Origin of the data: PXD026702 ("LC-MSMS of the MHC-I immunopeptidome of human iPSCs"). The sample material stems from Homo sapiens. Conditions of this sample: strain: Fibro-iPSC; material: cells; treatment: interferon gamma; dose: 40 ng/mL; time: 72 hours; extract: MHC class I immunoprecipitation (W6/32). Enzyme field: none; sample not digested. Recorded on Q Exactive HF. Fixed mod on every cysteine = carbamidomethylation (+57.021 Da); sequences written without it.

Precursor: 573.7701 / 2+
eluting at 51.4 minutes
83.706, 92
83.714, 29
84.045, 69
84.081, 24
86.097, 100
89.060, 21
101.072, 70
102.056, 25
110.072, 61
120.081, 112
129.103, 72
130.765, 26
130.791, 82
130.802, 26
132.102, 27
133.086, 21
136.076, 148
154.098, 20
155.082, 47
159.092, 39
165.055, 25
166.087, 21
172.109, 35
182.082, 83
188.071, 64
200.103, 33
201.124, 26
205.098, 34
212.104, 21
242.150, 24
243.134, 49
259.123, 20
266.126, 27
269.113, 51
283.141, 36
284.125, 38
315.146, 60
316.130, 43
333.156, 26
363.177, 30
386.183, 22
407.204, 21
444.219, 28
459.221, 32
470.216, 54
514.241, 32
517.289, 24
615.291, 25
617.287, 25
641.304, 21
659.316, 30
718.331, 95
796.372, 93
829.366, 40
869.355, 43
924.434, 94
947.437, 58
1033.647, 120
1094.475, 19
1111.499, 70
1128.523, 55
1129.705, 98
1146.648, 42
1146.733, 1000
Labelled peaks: 120.081: imm. F, 718.331: y5, 924.434: b8-H2O, 796.372: b7-H2O, 101.072: a1, 84.045: imm. Q-NH3, 110.072: imm. H, 315.146: y2-H2O, 947.437: y7, 470.216: y3, 316.130: y2-NH3, 829.366: y6-NH3, 159.092: imm. W, 284.125: b3-NH3, 283.141: b3-H2O, 172.109: a2, 205.098: y1, 200.103: b2, 514.241: int. QTFH, 659.316: b6-H2O, 333.156: y2, 617.287: y4, 386.183: int. TFH
Likeliest peptide: QATQTFHQW (confidence 99%)
Mods: none; Monoisotopic mass: 1145.5254 Da; Precursor error: +0.2 ppm; Bonds covered: 6 of 8; Observed mass: 1145.526 Da; Stretches of unproven order: Q1-A2, T3-Q4